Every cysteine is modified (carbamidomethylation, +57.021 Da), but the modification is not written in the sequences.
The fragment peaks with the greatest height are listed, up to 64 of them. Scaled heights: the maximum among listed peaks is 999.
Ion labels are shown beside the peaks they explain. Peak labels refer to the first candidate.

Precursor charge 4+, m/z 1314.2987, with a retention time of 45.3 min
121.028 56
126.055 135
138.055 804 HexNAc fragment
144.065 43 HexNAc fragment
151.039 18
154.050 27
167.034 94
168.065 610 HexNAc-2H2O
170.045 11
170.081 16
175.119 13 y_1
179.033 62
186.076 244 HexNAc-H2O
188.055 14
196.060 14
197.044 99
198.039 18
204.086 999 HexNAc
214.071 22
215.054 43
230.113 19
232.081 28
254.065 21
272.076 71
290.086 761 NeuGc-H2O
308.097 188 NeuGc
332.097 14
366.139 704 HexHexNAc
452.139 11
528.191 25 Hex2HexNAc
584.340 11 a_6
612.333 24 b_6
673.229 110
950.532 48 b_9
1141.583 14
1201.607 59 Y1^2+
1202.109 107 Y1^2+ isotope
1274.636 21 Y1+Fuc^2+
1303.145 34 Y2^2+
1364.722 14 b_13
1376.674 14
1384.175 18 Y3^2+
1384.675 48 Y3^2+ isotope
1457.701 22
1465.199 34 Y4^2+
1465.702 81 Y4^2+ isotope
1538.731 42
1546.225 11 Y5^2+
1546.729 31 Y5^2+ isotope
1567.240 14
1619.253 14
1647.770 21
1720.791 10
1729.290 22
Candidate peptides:
1) LQEGALPQLPPGYPPHSGAN(+3055.04)R: 0.90
Formula: C213H337N37O115
Calculated monoisotopic mass: 5253.1660 Da
Bonds covered: 4 of 20
Protein: Histidine-rich glycoprotein (Hrg, Q9ESB3)
Location: 303-323
Taxon: Mus musculus

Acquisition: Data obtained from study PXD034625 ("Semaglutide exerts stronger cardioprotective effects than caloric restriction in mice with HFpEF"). The sample material stems from Mus musculus. Proteins from plasma digested with trypsin, peptides fractionated offline (Dionex Ultimate 3000), separated by Easy-nLC 1200 and measured on Orbitrap Exploris 480 or Q Exactive HF; DDA library runs, DIA for samples. Experimental condition: material: blood plasma. The enzyme used for digestion was trypsin. Fragmentation type: HCD.